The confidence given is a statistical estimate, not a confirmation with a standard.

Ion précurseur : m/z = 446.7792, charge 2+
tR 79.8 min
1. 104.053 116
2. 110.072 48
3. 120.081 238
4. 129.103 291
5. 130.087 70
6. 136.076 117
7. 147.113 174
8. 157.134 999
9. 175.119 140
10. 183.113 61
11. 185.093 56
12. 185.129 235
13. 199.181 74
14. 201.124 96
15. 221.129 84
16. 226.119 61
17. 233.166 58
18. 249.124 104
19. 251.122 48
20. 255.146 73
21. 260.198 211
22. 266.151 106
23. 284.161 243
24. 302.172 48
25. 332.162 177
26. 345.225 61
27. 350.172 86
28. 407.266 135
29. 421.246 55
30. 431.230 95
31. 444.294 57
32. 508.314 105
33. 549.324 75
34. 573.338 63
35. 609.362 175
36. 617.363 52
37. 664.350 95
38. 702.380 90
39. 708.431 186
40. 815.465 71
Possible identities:
- AIVTTFLK, very high, 99%
Mods: none; Precursor mass error: +1.0 ppm; Explained intensity: 70%; Bonds covered: 6 of 7; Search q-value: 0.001; Protein match: Penicillin-binding protein, 1A family (HMPREF0397_2079, D5RFU4); Location: 106-113
Assigned peaks:
1. 104.053 116 = unknown
2. 110.072 48 = unknown
3. 120.081 238 = Imm-F
4. 129.103 291 = y(1)-H2O
5. 130.087 70 = y(1)-NH3
6. 136.076 117 = unknown
7. 147.113 174 = y(1)
8. 157.134 999 = a(2)
9. 175.119 140 = unknown
10. 183.113 61 = VT-H2O internal
11. 185.093 56 = unknown
12. 185.129 235 = b(2)
13. 199.181 74 = unknown
14. 201.124 96 = VT internal
15. 221.129 84 = TF-CO internal
16. 226.119 61 = unknown
17. 233.166 58 = unknown
18. 249.124 104 = TF internal
19. 251.122 48 = unknown
20. 255.146 73 = unknown
21. 260.198 211 = y(2)
22. 266.151 106 = unknown
23. 284.161 243 = VTT-H2O internal
24. 302.172 48 = VTT internal
25. 332.162 177 = TTF-H2O internal
26. 345.225 61 = unknown
27. 350.172 86 = TTF internal
28. 407.266 135 = y(3)
29. 421.246 55 = unknown
30. 431.230 95 = unknown
31. 444.294 57 = unknown
32. 508.314 105 = y(4)
33. 549.324 75 = unknown
34. 573.338 63 = unknown
35. 609.362 175 = y(5)
36. 617.363 52 = unknown
37. 664.350 95 = unknown
38. 702.380 90 = unknown
39. 708.431 186 = y(6)
40. 815.465 71 = unknown
Another precursor seems to contribute: MFDKLEEVVAR/3 at m/z 446.24, with y(1) 175.119, y(3) 345.225, y(4) 444.294, y(5) 573.338, y(6) 702.380, y(7) 815.465

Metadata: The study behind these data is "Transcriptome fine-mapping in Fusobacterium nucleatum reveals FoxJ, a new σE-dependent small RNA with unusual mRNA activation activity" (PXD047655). Taxonomy: Fusobacterium nucleatum subsp. nucleatum ATCC 23726. The sample: strain: ATCC 23726; material: cells; genome: NZ_CP028109.1. Peptides were generated by digestion with trypsin. Data were collected with HCD fragmentation on Orbitrap Fusion.